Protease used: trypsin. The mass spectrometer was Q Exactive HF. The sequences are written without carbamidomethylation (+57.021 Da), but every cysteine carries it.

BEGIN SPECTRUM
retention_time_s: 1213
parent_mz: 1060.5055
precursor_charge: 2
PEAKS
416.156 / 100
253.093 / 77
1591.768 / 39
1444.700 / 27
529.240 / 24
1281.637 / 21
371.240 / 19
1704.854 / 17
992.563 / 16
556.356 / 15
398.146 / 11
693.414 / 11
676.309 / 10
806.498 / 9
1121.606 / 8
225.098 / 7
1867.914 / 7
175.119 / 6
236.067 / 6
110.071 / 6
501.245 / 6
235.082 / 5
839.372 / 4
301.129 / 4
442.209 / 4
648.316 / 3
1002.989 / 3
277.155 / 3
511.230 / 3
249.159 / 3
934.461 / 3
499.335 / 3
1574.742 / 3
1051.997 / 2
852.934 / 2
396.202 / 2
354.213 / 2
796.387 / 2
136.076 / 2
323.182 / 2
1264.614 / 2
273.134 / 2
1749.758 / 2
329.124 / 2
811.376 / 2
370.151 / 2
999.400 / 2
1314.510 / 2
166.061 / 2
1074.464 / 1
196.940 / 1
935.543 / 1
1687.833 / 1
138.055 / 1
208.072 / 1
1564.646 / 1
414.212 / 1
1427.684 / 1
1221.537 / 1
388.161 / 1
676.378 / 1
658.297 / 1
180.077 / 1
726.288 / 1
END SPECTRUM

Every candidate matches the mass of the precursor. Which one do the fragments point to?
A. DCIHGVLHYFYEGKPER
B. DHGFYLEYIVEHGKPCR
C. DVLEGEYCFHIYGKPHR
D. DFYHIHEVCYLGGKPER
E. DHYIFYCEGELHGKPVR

Result: E, DHYIFYCEGELHGKPVR.

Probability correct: 99%
Peak annotations:
ion	m/z
b3	416.156
b2	253.093
y13	1591.768
y12	1444.700
b4	529.240
y11	1281.637
y3	371.240
y14	1704.854
y9	992.563
y5	556.356
b3-H2O	398.146
y6	693.414
b5	676.309
y7	806.498
y10	1121.606
a2	225.098
y15	1867.914
y1	175.119
imm(H)	110.071
a4	501.245
b2-H2O	235.082
b6	839.372
int. HY	301.129
a5	648.316
y16++	1002.989
int. YI	277.155
b4-H2O	511.230
int. YI-CO	249.159
y15++	934.461
y4	499.335
y13-NH3	1574.742
p-NH3++	1051.997
y14++	852.934
y3-NH3	354.213
y13++	796.387
imm(Y)	136.076
int. HGK	323.182
y11-NH3	1264.614
int. HY-CO	273.134
b14	1749.758
a6	811.376
b7	999.400
b10	1314.510
y8	935.543
y14-NH3	1687.833
b12	1564.646
int. HYI	414.212
y12-NH3	1427.684
a3	388.161
b5-H2O	658.297